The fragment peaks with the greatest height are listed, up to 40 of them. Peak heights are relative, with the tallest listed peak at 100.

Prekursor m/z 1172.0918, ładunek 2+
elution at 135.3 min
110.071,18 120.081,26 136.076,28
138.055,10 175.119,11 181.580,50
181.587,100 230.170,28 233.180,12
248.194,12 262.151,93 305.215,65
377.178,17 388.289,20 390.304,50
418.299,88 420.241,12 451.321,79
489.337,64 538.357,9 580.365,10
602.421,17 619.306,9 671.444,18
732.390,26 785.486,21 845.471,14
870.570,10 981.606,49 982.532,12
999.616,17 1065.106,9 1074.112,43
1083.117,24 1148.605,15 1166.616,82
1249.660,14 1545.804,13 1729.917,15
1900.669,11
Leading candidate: (+304.21)-IAIS(+79.97)NITPS(+79.97)HILLEDSR
Assignment confidence: weak, 50%
Could also be: (+304.21)-IAIS(+79.97)NIT(+79.97)PSHILLEDSR (weak, 45%)
These differ only in where the modification sits.
Protein's organism: Plasmodium falciparum | Precursor neutral mass: 2342.169 Da
Peak labels (first sequence): 110.071 = Imm-H, 175.119 = y1, 262.151 = y2, 305.215 = whole tag, 377.178 = y3, 390.304 = a1, 418.299 = b1, 489.337 = b2, 602.421 = b3, 619.306 = y5, 671.444 = b4-H3PO4, 732.390 = y6, 785.486 = b5-H3PO4, 845.471 = y7, 982.532 = y8, 999.616 = b7-H3PO4, 1148.605 = y10-H3PO4, 1249.660 = y11-H3PO4

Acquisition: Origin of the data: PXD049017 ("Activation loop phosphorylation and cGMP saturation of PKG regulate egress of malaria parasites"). Sampled organism(s): Plasmodium falciparum 3D7. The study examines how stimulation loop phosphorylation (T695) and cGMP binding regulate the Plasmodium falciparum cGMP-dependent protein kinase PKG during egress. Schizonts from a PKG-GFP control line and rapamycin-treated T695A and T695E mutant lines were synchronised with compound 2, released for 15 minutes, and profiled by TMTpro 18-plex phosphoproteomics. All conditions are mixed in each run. The digestion used trypsin. MS2 spectra: HCD, acquired on Orbitrap Eclipse.